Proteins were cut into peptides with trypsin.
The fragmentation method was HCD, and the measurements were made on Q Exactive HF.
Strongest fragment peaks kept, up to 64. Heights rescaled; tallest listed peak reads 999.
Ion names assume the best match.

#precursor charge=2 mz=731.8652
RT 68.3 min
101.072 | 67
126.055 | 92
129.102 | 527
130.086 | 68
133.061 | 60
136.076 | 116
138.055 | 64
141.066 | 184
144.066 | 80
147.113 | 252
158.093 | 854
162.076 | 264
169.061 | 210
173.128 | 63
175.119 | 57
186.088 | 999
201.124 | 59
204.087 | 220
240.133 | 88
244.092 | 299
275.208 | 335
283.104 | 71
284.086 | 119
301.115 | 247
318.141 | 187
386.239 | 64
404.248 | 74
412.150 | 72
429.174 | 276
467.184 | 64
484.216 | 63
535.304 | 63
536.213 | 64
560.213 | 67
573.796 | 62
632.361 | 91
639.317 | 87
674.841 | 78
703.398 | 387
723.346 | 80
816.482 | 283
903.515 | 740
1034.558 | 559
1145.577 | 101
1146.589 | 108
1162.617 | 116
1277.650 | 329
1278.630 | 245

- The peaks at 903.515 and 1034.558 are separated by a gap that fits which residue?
  The gap comes to 131.043. The residue that fits is methionine (M), residue mass 131.040.

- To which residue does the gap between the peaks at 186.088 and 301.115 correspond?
  The interval measures 115.027 and matches aspartate (D), residue mass 115.027.

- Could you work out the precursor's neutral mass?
  First m/z − 1.00728, then × 2: 1461.716 Da.

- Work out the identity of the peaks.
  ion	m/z
b2+	186.088
a2+	158.093
y8+	903.515
y9+	1034.558
y1-H2O+	129.102
y6+	703.398
y2+	275.208
y11+	1277.650
internal-DQ	244.092
y7+	816.482
b4+	429.174
y1+	147.113
b3+	301.115
b2-NH3+	169.061
b3-NH3+	284.086
y10+	1162.617
y10-NH3+ 13C	1146.589
y10-NH3+	1145.577
y5+	632.361
y11++	639.317
precursor-NH3++	723.346
y12++	674.841
y3+	404.248
b4-NH3+	412.150
b3-H2O+	283.104
y1-NH3+	130.086
b5+	560.213
immonium Q	101.072
y3-H2O+	386.239
internal-SL-CO	173.128
internal-SL	201.124

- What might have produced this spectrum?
  NADQMSLADIEKK (99%)

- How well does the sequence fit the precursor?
  Computed m/z 731.8639, giving +1.7 ppm error.

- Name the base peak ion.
  You are looking at b2+ at m/z 186.088, which corresponds to the first 2 residues (NA), charge 1+.